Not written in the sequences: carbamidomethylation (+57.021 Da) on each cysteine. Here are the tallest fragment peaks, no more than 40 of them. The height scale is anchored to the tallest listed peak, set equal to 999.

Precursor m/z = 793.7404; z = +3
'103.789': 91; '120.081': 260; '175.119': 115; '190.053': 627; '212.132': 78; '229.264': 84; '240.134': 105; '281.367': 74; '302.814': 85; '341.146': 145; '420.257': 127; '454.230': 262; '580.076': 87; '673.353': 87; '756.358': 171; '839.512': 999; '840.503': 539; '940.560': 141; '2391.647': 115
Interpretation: [+42.0106]-M[+15.9949]LPENLPTDPAAMTPAAVAAALR (prob. 0.60) / something else (prob. 0.40)
Fragment ions:
'103.789': 91 [n/a]; '120.081': 260 [n/a]; '175.119': 115 [y(1)]; '190.053': 627 [b(1)]; '212.132': 78 [n/a]; '229.264': 84 [n/a]; '240.134': 105 [internal-PAA]; '281.367': 74 [n/a]; '302.814': 85 [n/a]; '341.146': 145 [internal-PEN]; '420.257': 127 [y(9)²⁺]; '454.230': 262 [internal-LPEN]; '580.076': 87 [n/a]; '673.353': 87 [n/a]; '756.358': 171 [b(6)]; '839.512': 999 [y(9)]; '840.503': 539 [n/a]; '940.560': 141 [y(10)]; '2391.647': 115 [n/a]

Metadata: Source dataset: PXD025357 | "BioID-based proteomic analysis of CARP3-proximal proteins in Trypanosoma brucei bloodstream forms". The sample under study is from Trypanosoma brucei. Recorded for this sample: material: cells; time: bloodstream form. Digestion of the proteins employed trypsin. Instrument for these spectra: Q Exactive. Fragment peaks have been charge-reduced to 1+ wherever their charge could be determined.